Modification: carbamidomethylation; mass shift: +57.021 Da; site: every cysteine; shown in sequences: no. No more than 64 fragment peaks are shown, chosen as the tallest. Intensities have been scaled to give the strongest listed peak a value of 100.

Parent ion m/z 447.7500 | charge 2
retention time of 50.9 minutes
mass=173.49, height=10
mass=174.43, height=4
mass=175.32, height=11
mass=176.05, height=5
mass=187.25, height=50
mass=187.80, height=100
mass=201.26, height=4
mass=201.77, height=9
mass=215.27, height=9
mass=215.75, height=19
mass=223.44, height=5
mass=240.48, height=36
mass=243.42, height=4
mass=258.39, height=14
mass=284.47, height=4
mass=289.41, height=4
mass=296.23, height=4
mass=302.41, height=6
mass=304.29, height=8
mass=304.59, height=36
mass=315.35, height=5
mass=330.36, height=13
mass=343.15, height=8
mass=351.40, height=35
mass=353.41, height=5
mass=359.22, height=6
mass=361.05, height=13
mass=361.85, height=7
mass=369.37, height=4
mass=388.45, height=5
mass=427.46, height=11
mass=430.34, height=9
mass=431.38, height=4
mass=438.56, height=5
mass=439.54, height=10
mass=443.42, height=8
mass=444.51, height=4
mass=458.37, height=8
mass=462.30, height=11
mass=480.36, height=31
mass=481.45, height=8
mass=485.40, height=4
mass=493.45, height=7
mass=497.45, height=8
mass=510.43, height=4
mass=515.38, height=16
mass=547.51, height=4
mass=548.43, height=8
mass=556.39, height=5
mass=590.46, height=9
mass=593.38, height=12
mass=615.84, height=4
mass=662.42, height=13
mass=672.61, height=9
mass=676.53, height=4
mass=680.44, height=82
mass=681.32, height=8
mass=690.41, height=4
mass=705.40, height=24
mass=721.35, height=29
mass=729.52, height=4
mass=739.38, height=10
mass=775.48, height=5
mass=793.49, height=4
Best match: TLSIEKGF (99%)
Theoretical neutral mass: 893.4858 Da; Error: -0.4 ppm; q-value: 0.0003; From protein: ATP-dependent 6-phosphofructokinase (PFKL, A0A6J0T354); Location: 780-787; Protein's organism: Pogona vitticeps; Neutral mass: 893.485 Da
Identified fragments:
a2 187.25
b2 215.27
b3 302.41
y3 351.40
y4-H2O 462.30
y4 480.36
y4 13C 481.45
y5 593.38
y6-H2O 662.42
b6 672.61
y6 680.44
y6 13C 681.32
b7 729.52
y7-H2O 775.48
y7 793.49

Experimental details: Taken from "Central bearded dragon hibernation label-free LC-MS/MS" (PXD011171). Sample origin: Pogona vitticeps. The proteins had been digested by trypsin. The spectra were recorded on Orbitrap Fusion Lumos. Fragment tolerance: 0.5 m/z.